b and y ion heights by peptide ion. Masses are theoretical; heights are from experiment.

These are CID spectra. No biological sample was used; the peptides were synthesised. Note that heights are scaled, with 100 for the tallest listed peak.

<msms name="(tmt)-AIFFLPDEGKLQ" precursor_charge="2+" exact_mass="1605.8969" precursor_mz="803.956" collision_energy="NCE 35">
<mz_array>260.160 301.207 388.255 414.291 445.277 561.360 574.320 653.856 674.379 689.346 708.428 730.921 786.399 821.512 899.483 918.565 1033.592 1046.552 1162.635 1193.620 1219.656 1306.704 1347.751 1460.835</mz_array>
<intensity_array>2 5 2 8 6 10 11 1 8 2 35 100 34 93 3 3 33 3 21 4 19 3 9 2</intensity_array>
<label>"y2" "b1" "y3" "b2" "y4" "b3" "y5" "y11(2+)" "b10(2+)" "y6" "b4" "b11(2+)" "y7" "b5" "y8" "b6" "b7" "y9" "b8" "y10" "b9" "y11" "b10" "b11"</label>
</msms>

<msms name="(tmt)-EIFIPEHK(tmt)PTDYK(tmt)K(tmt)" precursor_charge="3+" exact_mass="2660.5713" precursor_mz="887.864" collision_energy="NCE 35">
<mz_array>359.213 376.276 448.802 472.297 605.366 619.365 726.934 732.449 733.534 775.461 783.995 825.985 829.502 852.524 896.597 958.545 965.572 1022.114 1095.604 1112.672 1143.659 1152.190 1209.724 1452.861 1765.989</mz_array>
<intensity_array>19 10 14 14 10 48 48 67 24 5 33 10 5 100 43 14 71 14 38 10 5 10 57 5 10</intensity_array>
<label>"b1" "y1" "y3(2+)" "b2" "y6(2+)" "b3" "b8(2+)" "b4" "y2" "b9(2+)" "y7(2+)" "b10(2+)" "b5" "y8(2+)" "y3" "b6" "y10(2+)" "y11(2+)" "b7" "y5" "b13(2+)" "y13(2+)" "y6" "b8" "b11"</label>
</msms>

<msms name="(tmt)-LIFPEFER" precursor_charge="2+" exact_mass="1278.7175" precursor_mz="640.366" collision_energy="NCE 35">
<mz_array>304.162 343.254 451.230 456.338 580.273 603.407 677.325 700.460 824.394 829.502 937.478 976.570 1105.613</mz_array>
<intensity_array>2 63 85 65 13 73 36 5 55 100 72 16 44</intensity_array>
<label>"y2" "b1" "y3" "b2" "y4" "b3" "y5" "b4" "y6" "b5" "y7" "b6" "b7"</label>
</msms>

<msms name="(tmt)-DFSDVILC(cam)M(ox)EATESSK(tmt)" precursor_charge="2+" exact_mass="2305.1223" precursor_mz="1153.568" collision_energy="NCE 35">
<mz_array>345.197 376.276 463.308 492.266 550.340 579.298 679.382 694.325 780.430 793.393 851.467 906.477 907.939 980.510 981.474 1019.561 1127.545 1179.592 1287.576 1326.627 1400.660 1455.670 1513.744 1526.707 1612.812 1627.755 1727.839 1756.797 1814.871 1843.829 1930.861 1961.940</mz_array>
<intensity_array>8 5 6 8 27 5 11 100 21 52 28 83 22 16 4 54 13 14 26 4 37 12 18 8 28 3 3 7 3 1 2 5</intensity_array>
<label>"b1" "y1" "y2" "b2" "y3" "b3" "y4" "b4" "y5" "b5" "y6" "b6" "y14(2+)" "y7" "y15(2+)" "b7" "y8" "b8" "y9" "b9" "y10" "b10" "y11" "b11" "y12" "b12" "y13" "b13" "y14" "b14" "b15" "y15"</label>
</msms>

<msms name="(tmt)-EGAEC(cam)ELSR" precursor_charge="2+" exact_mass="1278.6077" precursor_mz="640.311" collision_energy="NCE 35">
<mz_array>262.151 359.213 375.235 416.234 487.271 504.278 616.314 664.308 776.345 793.351 864.388 905.387 921.409 1018.471 1105.503</mz_array>
<intensity_array>4 27 40 10 25 6 66 49 20 11 9 100 66 42 32</intensity_array>
<label>"y2" "b1" "y3" "b2" "b3" "y4" "b4" "y5" "b5" "y6" "y7" "b6" "y8" "b7" "b8"</label>
</msms>

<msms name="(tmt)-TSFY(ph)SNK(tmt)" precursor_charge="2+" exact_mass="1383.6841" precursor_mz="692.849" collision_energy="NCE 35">
<mz_array>331.218 376.276 410.694 418.250 484.228 490.319 527.744 565.318 577.351 808.348 820.380 895.380 967.449 1009.423 1054.481</mz_array>
<intensity_array>57 100 4 39 6 18 8 42 23 9 21 17 51 46 83</intensity_array>
<label>"b1" "y1" "y4(2+)" "b2" "y5(2+)" "y2" "y6(2+)" "b3" "y3" "b4" "y4" "b5" "y5" "b6" "y6"</label>
</msms>

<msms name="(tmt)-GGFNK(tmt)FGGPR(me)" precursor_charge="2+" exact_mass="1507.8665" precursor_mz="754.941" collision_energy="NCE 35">
<mz_array>286.187 287.192 343.209 344.213 400.230 452.782 481.795 491.282 509.803 547.299 555.329 583.338 583.840 605.324 611.848 612.351 660.877 904.557 962.582 1018.600 1109.651 1165.668 1166.672 1222.689 1223.694 1320.746</mz_array>
<intensity_array>4 9 8 12 20 7 15 16 3 31 41 5 46 16 12 100 18 17 32 19 23 9 25 16 42 22</intensity_array>
<label>"y2" "b1" "y3" "b2" "y4" "y6(2+)" "b5(2+)" "b3" "y7(2+)" "y5" "b6(2+)" "y8(2+)" "b7(2+)" "b4" "y9(2+)" "b8(2+)" "b9(2+)" "y6" "b5" "y7" "b6" "y8" "b7" "y9" "b8" "b9"</label>
</msms>

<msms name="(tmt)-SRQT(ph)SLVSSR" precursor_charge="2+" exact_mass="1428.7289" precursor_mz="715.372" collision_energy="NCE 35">
<mz_array>262.151 349.183 448.251 473.303 491.750 541.284 557.274 561.336 584.800 601.362 628.316 648.367 782.376 829.382 982.492 1081.560 1255.625</mz_array>
<intensity_array>1 5 4 6 1 3 2 5 5 100 4 42 2 2 2 5 1</intensity_array>
<label>"y2" "y3" "y4" "b2" "b6(2+)" "b7(2+)" "y9(2+)" "y5" "b8(2+)" "b3" "b9(2+)" "y6" "b4" "y7" "b6" "b7" "b9"</label>
</msms>

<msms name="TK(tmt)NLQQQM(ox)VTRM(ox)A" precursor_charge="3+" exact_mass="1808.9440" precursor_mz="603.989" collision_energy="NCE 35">
<mz_array>230.160 237.090 287.182 343.724 393.191 407.753 434.704 459.313 471.782 494.239 498.734 535.811 562.763 573.356 593.308 609.329 619.305 658.863 676.326 686.440 709.387 740.343 787.438 814.498 860.955 868.402 942.557 996.460 1124.519</mz_array>
<intensity_array>8 11 4 6 21 9 8 11 19 32 19 17 13 100 23 6 8 19 6 15 25 21 98 15 4 19 4 13 4</intensity_array>
<label>"b2(2+)" "y2" "b3(2+)" "b4(2+)" "y3" "b5(2+)" "y7(2+)" "b2" "b6(2+)" "y4" "y8(2+)" "b7(2+)" "y9(2+)" "b3" "y5" "b8(2+)" "y10(2+)" "b9(2+)" "y11(2+)" "b4" "b10(2+)" "y6" "b11(2+)" "b5" "b12(2+)" "y7" "b6" "y8" "y9"</label>
</msms>

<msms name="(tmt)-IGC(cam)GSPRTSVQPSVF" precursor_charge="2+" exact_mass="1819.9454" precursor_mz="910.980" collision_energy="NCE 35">
<mz_array>343.254 400.276 449.239 479.261 559.304 560.306 573.300 577.298 617.328 622.835 631.330 676.366 686.864 704.360 735.390 739.856 778.906 828.440 864.446 957.514 1020.547 1058.561 1117.600 1145.594 1204.632 1244.662 1261.654 1372.720 1421.684 1478.706 1556.805</mz_array>
<intensity_array>9 4 10 1 6 7 4 1 6 6 3 7 65 18 14 1 100 83 3 3 2 2 17 3 5 12 11 39 5 28 1</intensity_array>
<label>"b1" "b2" "y4" "b7(2+)" "y10(2+)" "b3" "b9(2+)" "y5" "b4" "b10(2+)" "y12(2+)" "y6" "b11(2+)" "b5" "b12(2+)" "y14(2+)" "b13(2+)" "b14(2+)" "y8" "b7" "y9" "b8" "y10" "b9" "y11" "b10" "y12" "b11" "y13" "y14" "b13"</label>
</msms>

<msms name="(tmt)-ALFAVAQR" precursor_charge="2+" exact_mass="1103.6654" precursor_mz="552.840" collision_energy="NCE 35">
<mz_array>175.119 301.207 303.178 374.215 414.291 473.283 544.320 561.360 632.397 691.389 731.465 802.502 804.473 930.561</mz_array>
<intensity_array>18 38 4 10 43 10 53 23 81 53 100 61 58 39</intensity_array>
<label>"y1" "b1" "y2" "y3" "b2" "y4" "y5" "b3" "b4" "y6" "b5" "b6" "y7" "b7"</label>
</msms>

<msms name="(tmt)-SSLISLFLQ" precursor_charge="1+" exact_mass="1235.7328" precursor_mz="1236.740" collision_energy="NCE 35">
<mz_array>404.234 517.318 630.402 717.434 830.518 833.513 920.545 977.587 1090.671</mz_array>
<intensity_array>3 12 17 25 38 2 3 71 100</intensity_array>
<label>"b2" "b3" "b4" "b5" "b6" "y7" "y8" "b7" "b8"</label>
</msms>

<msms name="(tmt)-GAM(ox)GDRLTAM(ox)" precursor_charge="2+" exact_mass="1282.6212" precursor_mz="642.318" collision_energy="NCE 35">
<mz_array>237.090 287.192 338.138 358.229 417.210 451.222 473.753 505.264 524.276 559.795 562.286 607.323 677.313 779.372 833.414 926.407 946.498 997.444 1047.545 1118.583</mz_array>
<intensity_array>7 9 4 13 15 7 9 9 26 100 2 91 85 13 7 4 4 4 4 7</intensity_array>
<label>"y2" "b1" "y3" "b2" "b6(2+)" "y4" "b7(2+)" "b3" "b8(2+)" "b9(2+)" "b4" "y5" "b5" "y7" "b6" "y8" "b7" "y9" "b8" "b9"</label>
</msms>